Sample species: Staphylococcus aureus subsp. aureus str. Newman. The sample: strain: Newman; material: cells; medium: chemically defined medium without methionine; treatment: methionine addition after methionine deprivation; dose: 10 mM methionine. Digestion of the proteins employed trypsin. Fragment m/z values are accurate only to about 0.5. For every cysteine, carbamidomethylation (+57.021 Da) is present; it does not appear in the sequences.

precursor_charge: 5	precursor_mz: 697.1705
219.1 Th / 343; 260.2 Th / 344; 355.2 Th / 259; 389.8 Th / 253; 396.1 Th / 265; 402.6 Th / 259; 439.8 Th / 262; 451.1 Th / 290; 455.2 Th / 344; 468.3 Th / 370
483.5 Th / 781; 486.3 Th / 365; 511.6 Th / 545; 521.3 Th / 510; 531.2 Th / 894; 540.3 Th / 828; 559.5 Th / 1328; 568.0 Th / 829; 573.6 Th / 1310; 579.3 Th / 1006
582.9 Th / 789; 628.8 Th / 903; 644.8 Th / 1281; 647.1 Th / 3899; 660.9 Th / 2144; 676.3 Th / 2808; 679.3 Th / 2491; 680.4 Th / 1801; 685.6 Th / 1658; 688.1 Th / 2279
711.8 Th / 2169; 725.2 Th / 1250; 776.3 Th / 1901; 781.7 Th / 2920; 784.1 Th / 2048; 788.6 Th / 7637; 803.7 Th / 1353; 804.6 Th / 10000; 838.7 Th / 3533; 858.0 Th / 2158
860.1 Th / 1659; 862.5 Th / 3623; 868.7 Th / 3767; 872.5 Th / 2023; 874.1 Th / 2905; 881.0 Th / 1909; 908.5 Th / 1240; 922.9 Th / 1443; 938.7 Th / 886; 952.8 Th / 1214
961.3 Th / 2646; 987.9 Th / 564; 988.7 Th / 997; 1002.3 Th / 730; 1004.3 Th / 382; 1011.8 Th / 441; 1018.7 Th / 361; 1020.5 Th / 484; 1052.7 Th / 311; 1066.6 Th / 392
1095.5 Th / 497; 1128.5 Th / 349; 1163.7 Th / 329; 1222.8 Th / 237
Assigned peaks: 260.2: y2 +LK, 776.3: y14²⁺, 804.6: y15²⁺ +G, 868.7: y16²⁺ +Q, 579.3: y16³⁺, 961.3: y19²⁺ +GGA, 881.0: y25³⁺, 1018.7: y29³⁺, 219.1: b2 +FA, 781.7: b14²⁺, 838.7: b16²⁺ +GG, 874.1: b17²⁺ +A, 355.2: y3-H2O, 862.5: y8-NH3, 676.3: b12²⁺ or y12²⁺, 725.2: b13²⁺ or b7-H2O
Ranking:
1. FALPNAEVMIHQPLGGAQGQATEIEIAANHILK: probable, 90%
Error: -0.8 ppm
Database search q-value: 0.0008
Protein's organism: Staphylococcus aureus
Measured neutral mass: 3480.816 Da